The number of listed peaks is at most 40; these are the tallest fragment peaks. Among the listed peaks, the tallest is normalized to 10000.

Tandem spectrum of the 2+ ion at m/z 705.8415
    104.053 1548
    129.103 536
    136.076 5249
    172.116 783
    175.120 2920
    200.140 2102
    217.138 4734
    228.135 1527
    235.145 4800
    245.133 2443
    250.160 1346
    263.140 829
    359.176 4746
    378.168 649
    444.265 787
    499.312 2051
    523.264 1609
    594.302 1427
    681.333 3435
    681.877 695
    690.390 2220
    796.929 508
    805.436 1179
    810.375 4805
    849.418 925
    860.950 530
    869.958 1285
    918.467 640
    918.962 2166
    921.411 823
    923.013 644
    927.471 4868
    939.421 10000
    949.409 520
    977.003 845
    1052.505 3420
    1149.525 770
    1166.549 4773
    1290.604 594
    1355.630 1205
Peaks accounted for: 175.120 is y1, 523.264 is y4, 594.302 is y5, 681.333 is y6, 810.375 is y7, 939.421 is y8, 1052.505 is y9, 1166.549 is y10, 245.133 is b2, 359.176 is b3, 921.411 is y8-H2O, 1149.525 is y10-NH3, 217.138 is a2, 200.140 is internal-LN-CO, 228.135 is internal-LN, 104.053 is imm(M), 136.076 is imm(Y)
Candidate sequences:
1. MLNIEESAGYQR	secure, 99%
PTMs: none | Precursor mass error: +5.3 ppm | Share of listed intensity explained: 65% | Cleavages seen: 8 of 11 | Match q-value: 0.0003 | Precursor neutral mass: 1409.668 Da | Specificity: one end was not made by the enzyme | Residues the ladder does not order: M1-L2, G9-Q11

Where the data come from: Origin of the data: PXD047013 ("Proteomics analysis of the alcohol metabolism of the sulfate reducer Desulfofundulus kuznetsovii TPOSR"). Sample source (organism): Desulfofundulus sp. TPOSR. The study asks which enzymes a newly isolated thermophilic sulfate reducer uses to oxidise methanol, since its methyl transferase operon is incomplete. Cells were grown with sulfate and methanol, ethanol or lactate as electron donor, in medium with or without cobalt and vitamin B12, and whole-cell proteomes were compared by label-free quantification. Recorded for this sample: strain: TPOSR (DSM 110707); genome: GCF_011393055.1; material: cells; treatment: lactate (20 mM) as electron donor; time: mid-exponential phase. Digested with trypsin. Instrument: Orbitrap Exploris 480 (fragmentation by HCD).